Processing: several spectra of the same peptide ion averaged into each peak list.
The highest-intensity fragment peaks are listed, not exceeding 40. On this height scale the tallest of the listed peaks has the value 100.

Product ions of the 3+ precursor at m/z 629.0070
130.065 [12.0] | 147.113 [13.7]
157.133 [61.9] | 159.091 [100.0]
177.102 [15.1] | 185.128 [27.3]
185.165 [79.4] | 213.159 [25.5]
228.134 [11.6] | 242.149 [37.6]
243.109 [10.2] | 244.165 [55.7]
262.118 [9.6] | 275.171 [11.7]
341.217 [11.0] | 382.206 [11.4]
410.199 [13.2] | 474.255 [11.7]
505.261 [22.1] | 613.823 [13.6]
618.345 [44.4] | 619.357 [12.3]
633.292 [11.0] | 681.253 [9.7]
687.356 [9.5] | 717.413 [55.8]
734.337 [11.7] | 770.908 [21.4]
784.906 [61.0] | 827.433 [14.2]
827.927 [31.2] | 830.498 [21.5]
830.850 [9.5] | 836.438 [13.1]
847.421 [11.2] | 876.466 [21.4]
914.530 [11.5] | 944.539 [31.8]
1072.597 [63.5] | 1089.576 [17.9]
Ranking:
1. LVQAVFHN(deam)VSTTITEPK	0.85
2. LVQ(deam)AVFHNVSTTITEPK	0.05
These differ only in where the modification sits.
Protein match: Type I restriction enzyme EcoKI methylase subunit (hsdM, P08957); Residues the ladder does not order: L1-V2, A4-V9, S10-I13, T14-E15
Peak identities (top candidate): 147.11 -> y(1), 185.17 -> a(2), 213.16 -> b(2), 244.17 -> y(2), 341.22 -> b(3), 474.26 -> y(4), 827.93 -> y(15)-H2O^2, 876.47 -> y(8)

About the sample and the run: The sample was prepared from Escherichia coli. The experiment used HCD for fragmentation.